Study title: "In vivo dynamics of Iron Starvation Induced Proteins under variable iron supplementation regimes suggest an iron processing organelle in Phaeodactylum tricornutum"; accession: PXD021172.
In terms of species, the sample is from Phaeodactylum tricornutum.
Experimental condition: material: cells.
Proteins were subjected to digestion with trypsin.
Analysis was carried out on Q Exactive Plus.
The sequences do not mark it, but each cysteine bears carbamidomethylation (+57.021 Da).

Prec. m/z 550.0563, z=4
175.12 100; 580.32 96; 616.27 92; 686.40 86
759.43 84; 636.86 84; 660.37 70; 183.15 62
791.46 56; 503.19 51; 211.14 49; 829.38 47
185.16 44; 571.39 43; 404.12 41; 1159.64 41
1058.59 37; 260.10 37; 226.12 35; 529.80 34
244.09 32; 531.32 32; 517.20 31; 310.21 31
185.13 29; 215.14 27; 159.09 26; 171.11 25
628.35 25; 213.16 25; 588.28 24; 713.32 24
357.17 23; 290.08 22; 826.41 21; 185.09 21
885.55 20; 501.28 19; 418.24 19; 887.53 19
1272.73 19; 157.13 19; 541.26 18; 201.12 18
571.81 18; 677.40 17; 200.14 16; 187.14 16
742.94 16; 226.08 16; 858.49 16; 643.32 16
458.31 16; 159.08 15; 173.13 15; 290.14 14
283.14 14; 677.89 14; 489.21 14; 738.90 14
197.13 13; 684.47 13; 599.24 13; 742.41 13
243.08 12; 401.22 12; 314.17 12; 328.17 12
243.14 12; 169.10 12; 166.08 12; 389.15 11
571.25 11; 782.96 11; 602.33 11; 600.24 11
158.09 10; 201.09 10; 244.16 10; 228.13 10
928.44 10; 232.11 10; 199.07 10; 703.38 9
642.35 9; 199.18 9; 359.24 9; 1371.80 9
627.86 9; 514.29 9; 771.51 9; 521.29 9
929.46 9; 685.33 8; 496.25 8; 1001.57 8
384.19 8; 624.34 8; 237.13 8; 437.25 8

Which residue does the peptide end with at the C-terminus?
Arginine, written R.

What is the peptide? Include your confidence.
VCENIPIVLTGNKVEIKDR
Certainty: 99%

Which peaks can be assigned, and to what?
175.12 y1; 290.14 y2; 418.24 y3; 531.32 y4; 660.37 y5; 759.43 y6; 887.53 y7; 1001.57 y8; 501.28 y8++; 1058.59 y9; 529.80 y9++; 1159.64 y10; 580.32 y10++; 1272.73 y11; 636.86 y11++; 1371.80 y12; 686.40 y12++; 742.94 y13++; 791.46 y14++; 260.10 b2; 389.15 b3; 503.19 b4; 616.27 b5; 713.32 b6; 826.41 b7; 158.09 y1-NH3; 401.22 y3-NH3; 514.29 y4-NH3; 642.35 y5-H2O; 742.41 y6-NH3; 521.29 y9-NH3++; 571.81 y10-NH3++; 627.86 y11-H2O++; 628.35 y11-NH3++; 677.40 y12-H2O++; 677.89 y12-NH3++; 782.96 y14-NH3++; 599.24 b5-NH3; 232.11 a2; 588.28 a5; 685.33 a6; 159.08 int. TG; 183.15 int. IP-CO; 185.16 int. IV-CO; 187.14 int. LT-CO; 197.13 int. LT-H2O; 200.14 int. NI-CO; 211.14 int. IP; 213.16 int. IV; 215.14 int. LT; 226.08 int. EN-H2O; 228.13 int. NI; 244.09 int. EN; 290.08 int. CE; 310.21 int. PIV; 357.17 int. ENI; 404.12 int. CEN; 517.20 int. CENI

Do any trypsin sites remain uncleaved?
Yes, 2: after K13 and K17.

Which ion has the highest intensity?
The signal at m/z 175.12 corresponds to y1, namely the last residue (R), charge 1+.